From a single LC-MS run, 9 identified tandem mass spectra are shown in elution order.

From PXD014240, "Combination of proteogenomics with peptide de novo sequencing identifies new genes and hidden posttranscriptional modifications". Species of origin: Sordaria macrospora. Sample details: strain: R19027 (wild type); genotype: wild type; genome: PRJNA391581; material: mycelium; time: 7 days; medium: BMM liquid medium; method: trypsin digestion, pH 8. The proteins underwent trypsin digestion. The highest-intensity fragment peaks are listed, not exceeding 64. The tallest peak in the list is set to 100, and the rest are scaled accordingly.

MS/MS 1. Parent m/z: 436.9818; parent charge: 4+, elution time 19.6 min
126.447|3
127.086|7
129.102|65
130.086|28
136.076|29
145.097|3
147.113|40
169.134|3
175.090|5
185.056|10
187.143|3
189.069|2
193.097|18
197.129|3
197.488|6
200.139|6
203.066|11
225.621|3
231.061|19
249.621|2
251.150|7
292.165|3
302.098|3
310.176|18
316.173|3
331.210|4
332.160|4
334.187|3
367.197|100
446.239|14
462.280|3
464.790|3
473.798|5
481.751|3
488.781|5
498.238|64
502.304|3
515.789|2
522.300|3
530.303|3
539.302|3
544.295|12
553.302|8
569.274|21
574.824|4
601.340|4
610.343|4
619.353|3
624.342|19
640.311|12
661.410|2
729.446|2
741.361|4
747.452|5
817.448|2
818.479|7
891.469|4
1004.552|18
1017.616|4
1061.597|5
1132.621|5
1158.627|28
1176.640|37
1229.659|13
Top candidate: DDAKKPVHLTAAMGYK (firm)
Mods: none | Precursor mass error: +0.2 ppm | Bonds covered: 10 of 15 | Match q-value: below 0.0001 | Species: Sordaria macrospora
Ion assignments:
y1-H2O+	129.102
y1-NH3+	130.086
immonium Y	136.076
y1+	147.113
int. PV-CO	169.134
int. MG	189.069
int. PV	197.129
int. AK	200.139
a2+	203.066
b2+	231.061
y4++	249.621
int. HL	251.150
y2-H2O+	292.165
b3+	302.098
y2+	310.176
int. PVH	334.187
y3+	367.197
b8++	446.239
int. KPVH	462.280
y4+	498.238
b10-H2O++	544.295
b10++	553.302
y5+	569.274
int. PVHLTA	619.353
b12++	624.342
y6+	640.311
y7+	741.361
b8+	891.469
b9+	1004.552
b11-H2O+	1158.627
b11+	1176.640
b12-H2O+	1229.659

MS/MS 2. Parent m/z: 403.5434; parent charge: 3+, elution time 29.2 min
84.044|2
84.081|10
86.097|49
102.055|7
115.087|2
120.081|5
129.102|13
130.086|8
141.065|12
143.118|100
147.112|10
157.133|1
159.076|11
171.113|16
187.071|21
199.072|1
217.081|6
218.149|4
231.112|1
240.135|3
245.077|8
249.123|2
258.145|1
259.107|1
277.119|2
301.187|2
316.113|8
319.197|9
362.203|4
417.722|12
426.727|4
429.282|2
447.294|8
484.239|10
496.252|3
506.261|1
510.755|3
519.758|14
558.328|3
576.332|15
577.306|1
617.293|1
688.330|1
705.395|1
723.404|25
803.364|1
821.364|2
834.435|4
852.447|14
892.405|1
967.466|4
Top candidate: GLDASTALDFAK (good)
Mods: none | Precursor mass error: -0.1 ppm | Bonds covered: 4 of 11 | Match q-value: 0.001 | Species: Sordaria macrospora
Ion assignments:
immonium K-NH3	84.081
immonium L/I	86.097
immonium F	120.081
y1-H2O+	129.102
y1-NH3+	130.086
int. AS-H2O	141.065
a2+	143.118
y1+	147.112
int. AS	159.076
b2+	171.113
int. DA	187.071
y2+	218.149
a3+	258.145
y8-H2O++	417.722
y8++	426.727
y10-H2O++	510.755
y10++	519.758
y8-H2O+	834.435
y8+	852.447

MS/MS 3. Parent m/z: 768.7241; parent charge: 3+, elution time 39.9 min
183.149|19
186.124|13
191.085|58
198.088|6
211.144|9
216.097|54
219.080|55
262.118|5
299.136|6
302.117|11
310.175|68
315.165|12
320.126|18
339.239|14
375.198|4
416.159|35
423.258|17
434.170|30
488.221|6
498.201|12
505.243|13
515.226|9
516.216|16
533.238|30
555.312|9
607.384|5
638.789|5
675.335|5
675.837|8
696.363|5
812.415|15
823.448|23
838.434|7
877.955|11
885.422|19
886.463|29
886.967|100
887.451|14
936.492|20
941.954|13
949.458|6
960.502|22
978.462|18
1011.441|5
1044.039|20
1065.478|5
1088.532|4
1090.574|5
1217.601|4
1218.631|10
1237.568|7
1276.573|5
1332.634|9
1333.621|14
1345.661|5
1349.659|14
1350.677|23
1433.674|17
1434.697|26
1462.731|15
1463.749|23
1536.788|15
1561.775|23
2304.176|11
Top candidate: SMTNVPLKTDQEHSEALLYK (firm)
Mods: none | Precursor mass error: +1.6 ppm | Bonds covered: 13 of 19 | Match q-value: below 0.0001 | Species: Sordaria macrospora
Ion assignments:
int. PL-CO	183.149
a2+	191.085
int. TN-H2O	198.088
int. PL	211.144
int. TN	216.097
b2+	219.080
b3-H2O+	302.117
y2+	310.175
int. TNV	315.165
b3+	320.126
int. PLK	339.239
b4-H2O+	416.159
y3+	423.258
b4+	434.170
a5+	505.243
b5-H2O+	515.226
b5-NH3+	516.216
b5+	533.238
int. PLKTD	555.312
y5+	607.384
y7+	823.448
y15-NH3++	877.955
y15++	886.463
y8+	960.502
y10+	1217.601
y11+	1332.634
y12+	1433.674
y13+	1561.775

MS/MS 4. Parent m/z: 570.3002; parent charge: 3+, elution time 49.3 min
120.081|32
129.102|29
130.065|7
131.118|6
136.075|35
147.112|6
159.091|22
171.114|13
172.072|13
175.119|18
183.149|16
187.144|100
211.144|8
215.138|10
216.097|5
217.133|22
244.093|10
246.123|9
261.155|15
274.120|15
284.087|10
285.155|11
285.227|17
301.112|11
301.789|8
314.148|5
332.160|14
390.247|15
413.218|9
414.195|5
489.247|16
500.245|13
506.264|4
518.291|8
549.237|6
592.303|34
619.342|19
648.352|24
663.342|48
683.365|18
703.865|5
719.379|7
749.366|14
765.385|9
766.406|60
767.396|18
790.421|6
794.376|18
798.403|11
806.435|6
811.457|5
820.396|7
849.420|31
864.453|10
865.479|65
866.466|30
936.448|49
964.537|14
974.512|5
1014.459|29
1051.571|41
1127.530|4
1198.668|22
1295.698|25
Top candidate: IGNEPFSVVFTKENK (firm)
Mods: none | Precursor mass error: -2.6 ppm | Bonds covered: 13 of 14 | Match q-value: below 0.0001 | Species: Sordaria macrospora
Ion assignments:
immonium F	120.081
y1-H2O+	129.102
y1+	147.112
b2+	171.114
y2+	261.155
b3+	285.155
int. GNE	301.112
int. PFS-H2O	314.148
int. PFS	332.160
b4+	414.195
int. FTKE	506.264
y4+	518.291
y5+	619.342
y11++	648.352
y12-H2O++	703.865
y6+	766.406
y14++	798.403
y7+	865.479
y8+	964.537
y9+	1051.571
y10+	1198.668
y11+	1295.698
Probable co-eluting peptide: TIGDGVHTGGIYGISWASDSKR/4 at m/z 570.04, with y1+ 175.119, b2+ 215.138, y3+ 390.247, y5+ 592.303, y6+ 663.342, y7+ 849.420, y8+ 936.448

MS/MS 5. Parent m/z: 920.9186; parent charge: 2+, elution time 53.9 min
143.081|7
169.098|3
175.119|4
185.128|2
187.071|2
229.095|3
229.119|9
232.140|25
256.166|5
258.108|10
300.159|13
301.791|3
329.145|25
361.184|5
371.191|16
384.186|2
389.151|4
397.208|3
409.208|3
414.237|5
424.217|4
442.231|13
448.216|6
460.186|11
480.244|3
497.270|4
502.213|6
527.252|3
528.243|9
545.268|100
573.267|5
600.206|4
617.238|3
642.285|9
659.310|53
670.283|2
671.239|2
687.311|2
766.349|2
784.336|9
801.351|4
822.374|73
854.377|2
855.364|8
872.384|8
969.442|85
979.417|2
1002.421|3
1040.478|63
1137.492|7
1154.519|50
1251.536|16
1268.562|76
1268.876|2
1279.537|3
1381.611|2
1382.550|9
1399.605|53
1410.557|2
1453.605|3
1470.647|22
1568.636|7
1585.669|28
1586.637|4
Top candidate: AAIDAMNNAFYNPSEGR (firm)
Mods: none | Precursor mass error: +0.9 ppm | Bonds covered: 15 of 16 | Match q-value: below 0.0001 | Species: Sordaria macrospora
Ion assignments:
b2+	143.081
y1+	175.119
int. AI	185.128
int. DA	187.071
int. NN	229.095
int. ID	229.119
y2+	232.140
b3+	256.166
y3+	361.184
b4+	371.191
a5+	414.237
b5-H2O+	424.217
b5+	442.231
y4+	448.216
y5-H2O+	527.252
y5-NH3+	528.243
y5+	545.268
b6+	573.267
y6-NH3+	642.285
y6+	659.310
b7-NH3+	670.283
b7+	687.311
b8-NH3+	784.336
b8+	801.351
y7+	822.374
b9-H2O+	854.377
b9-NH3+	855.364
b9+	872.384
y8+	969.442
y9+	1040.478
y10-NH3+	1137.492
y10+	1154.519
y11-NH3+	1251.536
y11+	1268.562
b12-NH3+	1279.537
y12+	1399.605
y13-NH3+	1453.605
y13+	1470.647
y14-NH3+	1568.636
y14+	1585.669

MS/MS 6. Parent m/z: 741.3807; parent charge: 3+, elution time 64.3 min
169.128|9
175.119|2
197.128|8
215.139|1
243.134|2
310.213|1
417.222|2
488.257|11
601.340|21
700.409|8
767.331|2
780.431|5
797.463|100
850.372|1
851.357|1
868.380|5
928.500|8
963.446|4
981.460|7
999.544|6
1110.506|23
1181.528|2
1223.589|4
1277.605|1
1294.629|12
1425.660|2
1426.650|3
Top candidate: GSLNEHETIELAMPVLAQNR (firm)
Mods: none | Precursor mass error: +1.9 ppm | Bonds covered: 12 of 19 | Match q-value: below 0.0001 | Species: Sordaria macrospora
Ion assignments:
y1+	175.119
int. PV	197.128
int. TI	215.139
int. IE	243.134
int. PVL	310.213
y3+	417.222
y4+	488.257
y5+	601.340
y6+	700.409
b7+	767.331
y7-NH3+	780.431
y7+	797.463
b8-H2O+	850.372
b8-NH3+	851.357
b8+	868.380
y8+	928.500
b9-H2O+	963.446
b9+	981.460
y9+	999.544
b10+	1110.506
b11+	1223.589
b12-NH3+	1277.605
b12+	1294.629
b13+	1425.660

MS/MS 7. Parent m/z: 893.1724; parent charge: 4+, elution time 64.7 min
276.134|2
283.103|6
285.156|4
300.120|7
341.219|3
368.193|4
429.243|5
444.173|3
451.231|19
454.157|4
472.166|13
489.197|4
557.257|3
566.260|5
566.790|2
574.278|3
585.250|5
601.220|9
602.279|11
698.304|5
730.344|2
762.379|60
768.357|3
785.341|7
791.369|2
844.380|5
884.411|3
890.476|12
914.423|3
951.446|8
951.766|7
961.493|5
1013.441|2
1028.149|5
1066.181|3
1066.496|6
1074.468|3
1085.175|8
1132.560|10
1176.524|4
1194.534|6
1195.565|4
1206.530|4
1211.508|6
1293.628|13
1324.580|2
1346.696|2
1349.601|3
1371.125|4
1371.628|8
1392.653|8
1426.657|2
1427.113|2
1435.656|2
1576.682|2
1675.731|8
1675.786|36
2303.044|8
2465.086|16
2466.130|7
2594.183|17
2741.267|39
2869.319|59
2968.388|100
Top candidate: TSEGNIVQFQYGADRLDPADMEGNAKPVDFER (good)
Mods: none | Precursor mass error: +2.1 ppm | Bonds covered: 15 of 31 | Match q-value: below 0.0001 | Species: Sordaria macrospora
Ion assignments:
int. QF	276.134
int. GNI	285.156
b3-H2O+	300.120
int. IVQ	341.219
y3+	451.231
b5-NH3+	472.166
b5+	489.197
y4+	566.260
y10++	566.790
b6-NH3+	585.250
b6+	602.279
y6+	762.379
y21+++	768.357
y7+	890.476
y24+++	914.423
y8+	961.493
y10+	1132.560
y24++	1371.125
y24++ isotope	1371.628
y12+	1392.653
y25-NH3++	1426.657
y15+	1675.786
y21+	2303.044
y22+	2466.130
y23+	2594.183
y24+	2741.267
y25+	2869.319
y26+	2968.388

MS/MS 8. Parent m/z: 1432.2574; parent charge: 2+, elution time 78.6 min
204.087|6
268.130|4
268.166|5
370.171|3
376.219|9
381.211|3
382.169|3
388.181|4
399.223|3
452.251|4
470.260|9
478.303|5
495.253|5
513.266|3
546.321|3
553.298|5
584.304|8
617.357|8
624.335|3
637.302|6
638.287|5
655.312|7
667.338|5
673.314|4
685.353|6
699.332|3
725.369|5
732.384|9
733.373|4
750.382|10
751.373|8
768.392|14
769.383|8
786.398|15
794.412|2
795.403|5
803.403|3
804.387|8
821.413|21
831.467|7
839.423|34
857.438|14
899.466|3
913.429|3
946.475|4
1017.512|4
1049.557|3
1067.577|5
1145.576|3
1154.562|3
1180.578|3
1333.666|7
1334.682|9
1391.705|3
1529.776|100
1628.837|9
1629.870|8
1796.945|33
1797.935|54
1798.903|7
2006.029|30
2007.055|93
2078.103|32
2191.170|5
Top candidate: TATNPSTLAPLPAVPVSTQADVDAAVSAAK (firm)
Mods: none | Precursor mass error: +1.0 ppm | Bonds covered: 16 of 29 | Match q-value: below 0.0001 | Species: Sordaria macrospora
Ion assignments:
int. PAV	268.166
b4-H2O+	370.171
y4+	376.219
b4+	388.181
int. PSTL	399.223
int. PSTLA	470.260
int. PLPAV	478.303
int. PVSTQ	513.266
y6+	546.321
int. PVSTQA	584.304
y7+	617.357
b7-H2O+	655.312
b7+	673.314
y8+	732.384
b8-H2O+	768.392
b8-NH3+	769.383
b8+	786.398
y9+	831.467
b9-H2O+	839.423
b9+	857.438
y10+	946.475
y11+	1017.512
b11-H2O+	1049.557
b11+	1067.577
y12+	1145.576
y14+	1333.666
y16+	1529.776
y17+	1628.837
y19+	1796.945
y19+ isotope	1797.935
y21+	2007.055
y22+	2078.103
y23+	2191.170

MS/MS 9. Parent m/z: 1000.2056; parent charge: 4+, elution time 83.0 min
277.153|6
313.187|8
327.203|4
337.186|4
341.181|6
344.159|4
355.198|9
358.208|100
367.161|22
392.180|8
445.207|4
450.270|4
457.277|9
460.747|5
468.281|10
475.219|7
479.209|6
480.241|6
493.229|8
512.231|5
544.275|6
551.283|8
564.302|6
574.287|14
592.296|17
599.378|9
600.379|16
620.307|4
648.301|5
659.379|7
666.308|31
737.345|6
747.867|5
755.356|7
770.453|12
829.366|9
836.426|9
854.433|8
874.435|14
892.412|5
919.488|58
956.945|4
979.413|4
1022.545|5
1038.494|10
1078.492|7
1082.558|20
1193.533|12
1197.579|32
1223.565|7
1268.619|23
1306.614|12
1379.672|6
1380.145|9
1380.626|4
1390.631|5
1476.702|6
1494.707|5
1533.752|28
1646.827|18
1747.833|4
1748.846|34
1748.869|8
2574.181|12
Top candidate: YLDTVYVSGWQSSSTASSSDEPGPDLADYPYTTVPNK (good)
Mods: none | Precursor mass error: -3.3 ppm | Bonds covered: 14 of 36 | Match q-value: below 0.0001 | Species: Sordaria macrospora
Ion assignments:
b2+	277.153
y3-NH3+	341.181
y3+	358.208
int. PGPD	367.161
b3+	392.180
y4+	457.277
b4-H2O+	475.219
b4+	493.229
int. PDLAD	512.231
int. PGPDLA	551.283
a5+	564.302
b5-H2O+	574.287
b5+	592.296
y6+	659.379
b6-H2O+	737.345
b6+	755.356
b7-H2O+	836.426
b7+	854.433
y16++	874.435
y8+	919.488
y9+	1082.558
y10+	1197.579
y11+	1268.619
y16+	1747.833
Probable co-eluting peptide: TPGVIGGLLDVDC[+57.0215]DESIIK/2 at m/z 1001.01, with b4+ 355.198, b5+ 468.281, y10+ 1193.533, y11+ 1306.614, y14+ 1533.752, y15+ 1646.827